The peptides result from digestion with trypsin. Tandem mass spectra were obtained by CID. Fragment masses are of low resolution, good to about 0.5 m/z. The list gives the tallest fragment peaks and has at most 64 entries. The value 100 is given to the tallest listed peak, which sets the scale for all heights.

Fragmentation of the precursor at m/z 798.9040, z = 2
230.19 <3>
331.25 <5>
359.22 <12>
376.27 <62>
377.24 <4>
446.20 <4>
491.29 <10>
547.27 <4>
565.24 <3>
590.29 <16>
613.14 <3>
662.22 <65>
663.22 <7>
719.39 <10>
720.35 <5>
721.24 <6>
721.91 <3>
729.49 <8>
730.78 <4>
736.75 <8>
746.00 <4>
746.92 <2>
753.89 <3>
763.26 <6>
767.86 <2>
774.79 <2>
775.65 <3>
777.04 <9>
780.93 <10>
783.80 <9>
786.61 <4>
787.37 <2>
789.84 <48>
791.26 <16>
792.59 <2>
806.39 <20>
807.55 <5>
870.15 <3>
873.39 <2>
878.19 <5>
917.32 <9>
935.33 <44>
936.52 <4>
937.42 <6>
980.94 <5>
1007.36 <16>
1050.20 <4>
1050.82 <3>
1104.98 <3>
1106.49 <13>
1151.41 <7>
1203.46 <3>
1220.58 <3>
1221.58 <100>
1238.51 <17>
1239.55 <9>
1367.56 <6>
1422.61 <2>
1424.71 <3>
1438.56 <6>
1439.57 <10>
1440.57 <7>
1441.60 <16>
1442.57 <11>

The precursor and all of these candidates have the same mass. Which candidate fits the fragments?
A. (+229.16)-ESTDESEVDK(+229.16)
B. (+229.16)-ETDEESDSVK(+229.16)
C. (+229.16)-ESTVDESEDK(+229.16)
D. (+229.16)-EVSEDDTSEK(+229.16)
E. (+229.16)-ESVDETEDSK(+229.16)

A = (+229.16)-ESTDESEVDK(+229.16).

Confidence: almost certain
Fragment ions: y1 at 376.27; y2 at 491.29; y3 at 590.29; y4 at 719.39; y5 at 806.39; y6 at 935.33; y8 at 1151.41; y9 at 1238.51; b2 at 446.20; b3 at 547.27; b4 at 662.22; b5 at 791.26; b6 at 878.19; b7 at 1007.36; b8 at 1106.49; b9 at 1221.58; y9-H2O at 1220.58; b9-H2O at 1203.46; a1 at 331.25; b1 or y1-NH3 at 359.22; prec-H2O^2+ at 789.84; y1 13C at 377.24; b4 13C at 663.22; y4 13C at 720.35; y5 13C at 807.55; y6 13C at 936.52; y9 13C at 1239.55